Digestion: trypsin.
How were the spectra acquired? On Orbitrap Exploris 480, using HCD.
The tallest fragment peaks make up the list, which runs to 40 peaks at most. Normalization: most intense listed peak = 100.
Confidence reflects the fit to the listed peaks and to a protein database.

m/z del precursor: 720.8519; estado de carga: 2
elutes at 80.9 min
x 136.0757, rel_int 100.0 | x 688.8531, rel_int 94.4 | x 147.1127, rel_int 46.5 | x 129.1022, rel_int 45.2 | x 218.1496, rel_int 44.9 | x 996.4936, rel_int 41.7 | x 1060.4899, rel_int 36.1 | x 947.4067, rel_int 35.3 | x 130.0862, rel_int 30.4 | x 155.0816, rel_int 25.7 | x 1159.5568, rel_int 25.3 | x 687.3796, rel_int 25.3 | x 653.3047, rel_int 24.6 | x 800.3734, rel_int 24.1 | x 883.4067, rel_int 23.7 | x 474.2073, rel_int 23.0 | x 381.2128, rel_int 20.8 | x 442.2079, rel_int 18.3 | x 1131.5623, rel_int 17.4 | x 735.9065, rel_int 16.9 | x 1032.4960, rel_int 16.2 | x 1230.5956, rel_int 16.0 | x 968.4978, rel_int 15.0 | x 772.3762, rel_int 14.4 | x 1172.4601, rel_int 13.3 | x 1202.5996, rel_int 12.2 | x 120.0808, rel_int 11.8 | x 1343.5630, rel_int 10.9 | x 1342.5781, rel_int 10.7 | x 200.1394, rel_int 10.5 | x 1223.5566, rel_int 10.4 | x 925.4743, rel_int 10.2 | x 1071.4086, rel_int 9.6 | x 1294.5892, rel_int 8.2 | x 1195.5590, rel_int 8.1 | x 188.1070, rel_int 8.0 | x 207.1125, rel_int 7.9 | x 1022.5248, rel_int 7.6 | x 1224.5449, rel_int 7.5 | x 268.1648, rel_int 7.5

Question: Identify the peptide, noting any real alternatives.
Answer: YARFDFM(ox)LYAK 99%

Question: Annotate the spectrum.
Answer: y1+ (147.1127); y2+ (218.1496); y3+ (381.2128); b5+ (653.3047); b6+ (800.3734); b7+ (947.4067); b7++ (474.2073); b8+ (1060.4899); b9+ (1223.5566); b10+ (1294.5892); y1-H2O+ (129.1022); y1-NH3+ (130.0862); y2-H2O+ (200.1394); b7-CH4SO+ (883.4067); b8-CH4SO+ (996.4936); b9-CH4SO+ (1159.5568); b10-CH4SO+ (1230.5956); a2+ (207.1125); a6+ (772.3762); a8+ (1032.4960); a9+ (1195.5590); parent-CH4SO++ (688.8531); imm F (120.0808); imm Y (136.0757)

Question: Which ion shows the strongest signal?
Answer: m/z 136.0757 is imm Y: the immonium ion of tyrosine.